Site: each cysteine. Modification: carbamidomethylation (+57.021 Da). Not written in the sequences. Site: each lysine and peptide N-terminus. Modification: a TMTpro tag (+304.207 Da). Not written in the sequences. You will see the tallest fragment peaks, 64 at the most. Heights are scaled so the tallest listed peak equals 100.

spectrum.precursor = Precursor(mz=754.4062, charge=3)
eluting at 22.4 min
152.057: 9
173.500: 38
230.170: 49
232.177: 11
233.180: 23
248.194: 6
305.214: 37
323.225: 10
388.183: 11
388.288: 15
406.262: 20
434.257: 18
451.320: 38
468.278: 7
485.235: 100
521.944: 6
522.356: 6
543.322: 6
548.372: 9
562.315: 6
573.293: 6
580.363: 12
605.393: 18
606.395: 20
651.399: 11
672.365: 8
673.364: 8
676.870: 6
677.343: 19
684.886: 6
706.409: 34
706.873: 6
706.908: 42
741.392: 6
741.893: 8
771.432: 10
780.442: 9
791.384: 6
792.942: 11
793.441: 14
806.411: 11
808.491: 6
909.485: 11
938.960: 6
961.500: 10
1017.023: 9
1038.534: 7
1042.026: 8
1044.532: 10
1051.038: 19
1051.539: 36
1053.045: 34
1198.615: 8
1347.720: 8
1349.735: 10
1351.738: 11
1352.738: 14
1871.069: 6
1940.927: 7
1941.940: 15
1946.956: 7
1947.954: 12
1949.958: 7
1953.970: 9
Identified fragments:
- 305.214: intact tag
- 406.262: a1+
- 434.257: b1+
- 451.320: y1+
- 562.315: b3+
- 580.363: y2+
- 651.399: y3+
- 676.870: b7++
- 677.343: b4+
- 741.392: b8++
- 741.893: b8++ isotope
- 780.442: y4+
- 791.384: b5+
- 792.942: y8++
- 793.441: y8++ isotope
- 909.485: y5+
- 1038.534: y6+
- 1352.738: b7+
Ranking:
#1 EGADNKEEEAEK (prob. 0.99)
Mass error: -1.6 ppm | Share of listed intensity explained: 26% | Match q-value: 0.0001 | Measured neutral mass: 2260.197 Da | Residues whose order the peaks leave open: G2-A3

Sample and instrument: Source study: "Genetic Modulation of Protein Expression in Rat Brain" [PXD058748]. This sample is of Rattus norvegicus origin. Digest: trypsin. Fragment spectra were generated by HCD and measured on Orbitrap Fusion.